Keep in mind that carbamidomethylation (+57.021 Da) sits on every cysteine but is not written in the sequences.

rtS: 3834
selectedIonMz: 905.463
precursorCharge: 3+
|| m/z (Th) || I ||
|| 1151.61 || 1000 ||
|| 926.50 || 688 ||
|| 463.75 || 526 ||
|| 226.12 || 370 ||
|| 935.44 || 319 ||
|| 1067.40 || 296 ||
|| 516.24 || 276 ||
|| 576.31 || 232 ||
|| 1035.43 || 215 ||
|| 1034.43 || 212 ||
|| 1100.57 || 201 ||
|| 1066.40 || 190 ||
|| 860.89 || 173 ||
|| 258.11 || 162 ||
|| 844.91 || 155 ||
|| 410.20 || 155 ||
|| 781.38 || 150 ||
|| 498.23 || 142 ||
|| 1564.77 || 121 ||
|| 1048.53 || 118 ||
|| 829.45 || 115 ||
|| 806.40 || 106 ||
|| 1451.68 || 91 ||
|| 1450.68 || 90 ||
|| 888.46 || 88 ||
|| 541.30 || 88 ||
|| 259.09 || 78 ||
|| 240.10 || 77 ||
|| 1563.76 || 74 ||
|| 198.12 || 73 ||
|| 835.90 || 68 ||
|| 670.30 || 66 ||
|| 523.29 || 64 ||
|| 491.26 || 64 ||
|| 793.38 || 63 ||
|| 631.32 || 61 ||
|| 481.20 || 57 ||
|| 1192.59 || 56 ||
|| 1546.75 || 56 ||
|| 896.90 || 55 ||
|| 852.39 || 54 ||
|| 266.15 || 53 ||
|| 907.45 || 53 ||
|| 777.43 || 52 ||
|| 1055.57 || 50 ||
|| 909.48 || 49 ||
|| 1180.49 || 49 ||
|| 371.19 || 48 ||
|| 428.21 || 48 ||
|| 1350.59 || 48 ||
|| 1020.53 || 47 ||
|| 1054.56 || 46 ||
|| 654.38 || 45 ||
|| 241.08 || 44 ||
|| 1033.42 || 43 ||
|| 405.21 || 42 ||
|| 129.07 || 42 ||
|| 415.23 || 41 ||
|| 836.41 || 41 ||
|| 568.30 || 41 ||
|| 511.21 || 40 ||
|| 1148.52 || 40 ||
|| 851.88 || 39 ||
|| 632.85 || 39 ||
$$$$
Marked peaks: int. QP-CO 198.12 | int. QP 226.12 | int. EE-H2O 241.08 | int. EE 259.09 | int. PPA 266.15 | y7++ 415.23 | y8++ 463.75 | y4+ 491.26 | b6-H2O+ 498.23 | b6+ 516.24 | y10++ 576.31 | y11++ 632.85 | int. PQSVEE 670.30 | b9+ 781.38 | y7+ 829.45 | y8-NH3+ 909.48 | y8+ 926.50 | y9+ 1054.56 | y9+ 13C 1055.57 | y10+ 1151.61 | b13+ 1192.59 | b15+ 1450.68 | b15+ 13C 1451.68 | b16-NH3+ 1546.75 | b16+ 1563.76 | b16+ 13C 1564.77
Peptide call: ATGTGQPPAPQSVEEIPQPPLQQSTR [probable]
Mods: none | Molecular formula: C116H188N34O41 | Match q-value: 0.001 | Organism: Nitrososphaera viennensis | Measured neutral mass: 2713.367 Da

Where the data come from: Sample from Nitrososphaera viennensis EN76. The sample: strain: EN76; material: membrane protein complex (ammonia monooxygenase band); treatment: DSSO cross-linking; medium: freshwater medium with ammonium chloride and pyruvate, continuous culture; extract: DDM membrane extract, BN-PAGE band 7. Protein cleavage by trypsin. Mass spectrometer: Q Exactive HF. Fragmentation method: HCD.